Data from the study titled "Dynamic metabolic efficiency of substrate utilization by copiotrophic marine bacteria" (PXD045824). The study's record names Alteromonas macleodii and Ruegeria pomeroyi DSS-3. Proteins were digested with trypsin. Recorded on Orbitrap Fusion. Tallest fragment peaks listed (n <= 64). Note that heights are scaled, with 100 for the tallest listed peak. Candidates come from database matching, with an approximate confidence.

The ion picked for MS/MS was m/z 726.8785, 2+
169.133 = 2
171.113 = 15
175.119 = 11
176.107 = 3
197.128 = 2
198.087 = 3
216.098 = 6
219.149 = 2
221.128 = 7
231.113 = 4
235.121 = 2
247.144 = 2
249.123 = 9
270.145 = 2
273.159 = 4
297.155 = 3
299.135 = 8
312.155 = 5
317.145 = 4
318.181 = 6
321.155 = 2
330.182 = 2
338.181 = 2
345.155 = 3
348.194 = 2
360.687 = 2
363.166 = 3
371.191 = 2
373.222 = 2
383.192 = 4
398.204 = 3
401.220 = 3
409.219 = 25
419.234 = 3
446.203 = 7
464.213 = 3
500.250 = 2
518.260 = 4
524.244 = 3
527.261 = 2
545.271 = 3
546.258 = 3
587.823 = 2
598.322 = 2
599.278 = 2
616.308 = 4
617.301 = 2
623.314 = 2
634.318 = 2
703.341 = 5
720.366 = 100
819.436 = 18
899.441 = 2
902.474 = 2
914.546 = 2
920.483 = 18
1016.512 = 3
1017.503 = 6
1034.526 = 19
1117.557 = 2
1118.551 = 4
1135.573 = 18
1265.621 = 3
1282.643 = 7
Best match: AVFTNTVPVDAYR
Match probability: 99%
Molecular formula: C66H101N17O20
Cleavages seen: 11 of 12
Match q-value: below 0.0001
Protein's organism: Ruegeria pomeroyi
Measured neutral mass: 1451.742 Da
Ion assignments: 720.37 = y6, 409.22 = y3, 1034.53 = y9, 1135.57 = y10, 819.44 = y7, 920.48 = y8, 171.11 = b2, 175.12 = y1, 249.12 = int. FT, 299.14 = int. TNT-H2O, 1282.64 = y11, 221.13 = int. FT-CO, 216.10 = int. TN, 1017.50 = y9-NH3, 318.18 = b3, 703.34 = y6-NH3, 312.16 = int. PVD, 616.31 = b6-H2O, 1118.55 = y10-NH3, 317.15 = int. TNT, 383.19 = int. PVDA, 231.11 = int. FT-H2O, 524.24 = y4, 198.09 = int. TN-H2O, 464.21 = int. FTNT, 363.17 = int. FTN, 546.26 = int. PVDAY, 1265.62 = y11-NH3, 401.22 = b4-H2O, 1016.51 = y9-H2O, 345.16 = int. FTN-H2O, 360.69 = y6(2+), 1117.56 = y10-H2O, 169.13 = int. VP-CO, 338.18 = y2, 634.32 = b6, 902.47 = y8-H2O, 623.31 = y5, 330.18 = int. VFT-H2O, 219.15 = int. VF-CO, 197.13 = int. VP, 247.14 = int. VF, 321.16 = y2-NH3, 348.19 = int. VFT